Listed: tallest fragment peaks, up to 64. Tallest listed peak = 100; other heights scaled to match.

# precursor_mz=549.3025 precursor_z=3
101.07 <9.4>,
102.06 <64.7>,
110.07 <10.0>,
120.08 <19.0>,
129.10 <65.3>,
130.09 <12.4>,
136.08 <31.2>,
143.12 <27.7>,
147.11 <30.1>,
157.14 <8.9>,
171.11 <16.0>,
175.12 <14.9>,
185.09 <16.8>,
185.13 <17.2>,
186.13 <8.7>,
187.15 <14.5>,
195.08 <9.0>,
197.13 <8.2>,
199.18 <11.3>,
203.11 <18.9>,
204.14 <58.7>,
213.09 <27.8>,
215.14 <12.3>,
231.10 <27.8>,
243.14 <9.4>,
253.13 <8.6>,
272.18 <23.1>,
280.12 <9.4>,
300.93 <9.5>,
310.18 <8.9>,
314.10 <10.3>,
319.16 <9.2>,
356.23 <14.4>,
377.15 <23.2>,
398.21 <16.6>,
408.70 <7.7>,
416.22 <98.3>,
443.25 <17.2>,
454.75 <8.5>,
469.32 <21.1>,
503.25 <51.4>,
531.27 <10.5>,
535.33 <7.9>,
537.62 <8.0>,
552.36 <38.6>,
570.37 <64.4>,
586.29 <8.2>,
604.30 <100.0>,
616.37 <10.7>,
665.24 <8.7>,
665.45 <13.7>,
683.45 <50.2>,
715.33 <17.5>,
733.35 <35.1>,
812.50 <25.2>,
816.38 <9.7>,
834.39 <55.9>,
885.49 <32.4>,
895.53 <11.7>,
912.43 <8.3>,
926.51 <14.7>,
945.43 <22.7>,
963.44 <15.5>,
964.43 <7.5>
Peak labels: 147.11 is y1, 204.14 is y2, 319.16 is y3, 416.22 is y4, 503.25 is y5, 604.30 is y6, 733.35 is y7, 834.39 is y8, 963.44 is y9, 356.23 is b3, 469.32 is b4, 570.37 is b5, 683.45 is b6, 812.50 is b7, 129.10 is y1-H2O, 130.09 is y1-NH3, 186.13 is y2-H2O, 398.21 is y4-H2O, 586.29 is y6-H2O, 715.33 is y7-H2O, 816.38 is y8-H2O, 408.70 is y8-H2O 2+, 945.43 is y9-H2O, 120.08 is b2-H2O 2+, 552.36 is b5-H2O, 665.45 is b6-H2O, 895.53 is b8-H2O, 185.09 is internal-SP, 187.15 is internal-LT-CO, 197.13 is internal-LT-H2O, 203.11 is internal-ET-CO, 213.09 is internal-PD, 215.14 is internal-LT, 231.10 is internal-ET, 243.14 is internal-IE, 101.07 is imm Q, 102.06 is imm E
Matches:
1. KQVLTIETETSPDGK | confident
Molecular formula: C70H120N18O27; Mass error: +17.4 ppm; Bond coverage: 12 of 14; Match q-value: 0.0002; Species: Carnobacterium maltaromaticum

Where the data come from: Experimental condition: material: bacterial cells; medium: meat simulation medium; time: exponential growth phase. The digestion used trypsin. Instrument used: Q Exactive HF-X. Fragmentation used: HCD.